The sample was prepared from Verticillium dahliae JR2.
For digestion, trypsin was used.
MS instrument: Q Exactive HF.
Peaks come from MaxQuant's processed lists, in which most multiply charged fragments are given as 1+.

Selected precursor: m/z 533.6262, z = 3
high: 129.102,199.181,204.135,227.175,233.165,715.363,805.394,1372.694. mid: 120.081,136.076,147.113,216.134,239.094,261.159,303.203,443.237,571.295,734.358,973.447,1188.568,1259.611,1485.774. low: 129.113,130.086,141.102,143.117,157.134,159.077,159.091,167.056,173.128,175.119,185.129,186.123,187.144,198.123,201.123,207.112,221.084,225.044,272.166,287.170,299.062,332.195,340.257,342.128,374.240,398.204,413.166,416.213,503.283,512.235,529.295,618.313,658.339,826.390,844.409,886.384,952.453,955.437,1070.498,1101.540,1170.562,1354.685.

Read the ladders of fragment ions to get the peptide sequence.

In neutral form, the 3+ precursor at m/z 533.6262 has a mass of 1597.857 Da.

We read the y series from the C-terminus, starting from water plus a proton (19.018):
y1 147.113: +128.095 = K
y2 204.135: +57.022 = G
y3 303.203: +99.068 = V
y4 374.240: +71.037 = A
y5 503.283: +129.043 = E
y6 618.313: +115.030 = D
y7 715.363: +97.050 = P
y8 844.409: +129.046 = E
y9 973.447: +129.038 = E
y10 1101.540: +128.093 = K
y11 1188.568: +87.028 = S
y12 1259.611: +71.043 = A
y13 1372.694: +113.083 = L/I
y14 1485.774: +113.080 = L/I
Last y -> MH+ (whole peptide): 113.09 = L/I

From a start of one proton (1.007), the b ions read from the N-terminal end:
b2 227.175: +226.168 = a gap consistent with L/I + L/I
b3 340.257: +113.082 = L/I

Peptide: ILLASKEEPDEAVGK | calculated mass: 1597.856 Da. The mass differences alone cannot distinguish L from I.

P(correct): 99%
Marked peaks: y1-18 (129.102), y1-17 (130.086), y1 (147.113), int(LA-28) (157.134), int(AS) (159.077), int(LA) (185.129), y2-18 (186.123), int(SK-18) (198.123), a2 (199.181), y2 (204.135), int(SK) (216.134), b2 (227.175), int(ASK) (287.170), y3 (303.203), b3 (340.257), int(EPD) (342.128), y4 (374.240), int(PDEA) (413.166), int(ASKE) (416.213), y5 (503.283), int(PDEAV) (512.235), y6 (618.313), y7 (715.363), y8-18 (826.390), y8 (844.409), y9-18 (955.437), y9 (973.447), y10 (1101.540), y11-18 (1170.562), y11 (1188.568), y12 (1259.611), y13-18 (1354.685), y13 (1372.694), y14 (1485.774)